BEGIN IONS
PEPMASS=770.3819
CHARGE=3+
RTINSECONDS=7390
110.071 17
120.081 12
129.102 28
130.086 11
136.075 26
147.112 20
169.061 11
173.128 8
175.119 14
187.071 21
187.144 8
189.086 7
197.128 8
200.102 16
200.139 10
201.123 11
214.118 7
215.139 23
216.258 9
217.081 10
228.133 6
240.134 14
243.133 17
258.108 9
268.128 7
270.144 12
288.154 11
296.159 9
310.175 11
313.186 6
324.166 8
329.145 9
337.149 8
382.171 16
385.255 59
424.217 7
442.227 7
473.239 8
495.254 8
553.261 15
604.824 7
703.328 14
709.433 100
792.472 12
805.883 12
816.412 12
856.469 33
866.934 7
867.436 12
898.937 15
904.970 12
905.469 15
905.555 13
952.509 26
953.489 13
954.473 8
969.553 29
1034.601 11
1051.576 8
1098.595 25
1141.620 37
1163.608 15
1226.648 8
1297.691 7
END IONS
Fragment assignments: y1 +K at 147.112 | y2 +Y at 310.175 | y3 +Y at 473.239 | y5 +TE at 703.328 | y6 +L at 816.412 | y9 +PLH at 1163.608 | y12++ +HYM[Oxidation] at 805.883 | y14++ +SV at 898.937 | b2 +EG at 187.071 | y1-H2O at 129.102 | y1-NH3 at 130.086 | y14-CH4SO++ at 866.934 | b2-H2O at 169.061 | b3-H2O at 268.128 | b4-H2O at 382.171 | b5-H2O at 495.254 | internal-SVH at 324.166 | imm(H) at 110.071 | imm(Y) at 136.075 | y14-CH4SO++ isotope at 867.436
Call: EGVNISVHYM[Oxidation]PLHLTEYYK 99%
Modifications: oxidation on M10 | Calculated monoisotopic mass: 2308.1198 Da | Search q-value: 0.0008 | Measured neutral mass: 2308.124 Da | Residues the ladder does not order: E1-G2, V3-I5, S6-V7, H8-M10, P11-H13, T15-E16

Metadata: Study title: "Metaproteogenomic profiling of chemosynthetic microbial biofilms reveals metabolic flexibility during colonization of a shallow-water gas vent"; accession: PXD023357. Sample details: organism: microbial mat metagenome (Epsilon- and Gammaproteobacteria); material: filamentous microbial biofilm; setting: shallow-water marine gas vent, about 3 m depth; extract: total protein, Laemmli buffer and urea, in-gel trypsin digest; method: label-free nanoLC-MS/MS, C18, Q Exactive HF, data-dependent acquisition. Digestion protease: trypsin.